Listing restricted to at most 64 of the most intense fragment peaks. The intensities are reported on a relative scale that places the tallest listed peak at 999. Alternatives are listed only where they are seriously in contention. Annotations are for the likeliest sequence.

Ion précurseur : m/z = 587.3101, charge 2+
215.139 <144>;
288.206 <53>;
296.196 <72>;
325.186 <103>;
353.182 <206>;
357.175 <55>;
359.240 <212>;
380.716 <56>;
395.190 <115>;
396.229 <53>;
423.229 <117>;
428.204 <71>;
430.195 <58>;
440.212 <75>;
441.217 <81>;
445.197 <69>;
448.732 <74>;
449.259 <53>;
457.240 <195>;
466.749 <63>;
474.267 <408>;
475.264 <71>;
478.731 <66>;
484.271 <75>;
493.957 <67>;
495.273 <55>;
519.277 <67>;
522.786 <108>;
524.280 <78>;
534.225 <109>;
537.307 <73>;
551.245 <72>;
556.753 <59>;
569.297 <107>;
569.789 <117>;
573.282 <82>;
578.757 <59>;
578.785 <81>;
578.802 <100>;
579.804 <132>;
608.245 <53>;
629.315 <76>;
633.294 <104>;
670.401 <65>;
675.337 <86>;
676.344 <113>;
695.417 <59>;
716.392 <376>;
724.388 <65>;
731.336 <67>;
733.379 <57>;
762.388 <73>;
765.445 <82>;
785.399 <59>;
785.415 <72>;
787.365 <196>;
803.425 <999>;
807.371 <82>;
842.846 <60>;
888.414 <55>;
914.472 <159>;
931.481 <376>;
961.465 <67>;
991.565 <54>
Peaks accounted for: 215.139: a2, 288.206: y2, 353.182: b3-H2O, 359.240: y3, 440.212: b4-H2O, 457.240: y4-NH3, 474.267: y4, 522.786: y9^2, 578.802: precursor-NH3^2, 716.392: y6, 785.415: y7-H2O, 803.425: y7, 931.481: y8
First choice: ELQSELDALR
Assignment confidence: confident, 99%
Other contenders: none found
Calculated mass: 1172.6037 Da | Precursor error: +1.6 ppm | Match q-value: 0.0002 | Protein match: Pantothenate synthetase (panC, A0AAE4LQM5) | Protein positions: 9-18 | Species: Phocaeicola dorei | Neutral mass: 1172.606 Da | Residues whose order the peaks leave open: E5-L6, L9-R10

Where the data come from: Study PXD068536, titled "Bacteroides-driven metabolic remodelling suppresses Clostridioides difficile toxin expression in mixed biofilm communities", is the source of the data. Sample: Phocaeicola dorei CL02T00C15. Sample details: strain: CL02T00C15; medium: SAB+ broth. Protease used: trypsin. The mass spectrometer was timsTOF Pro.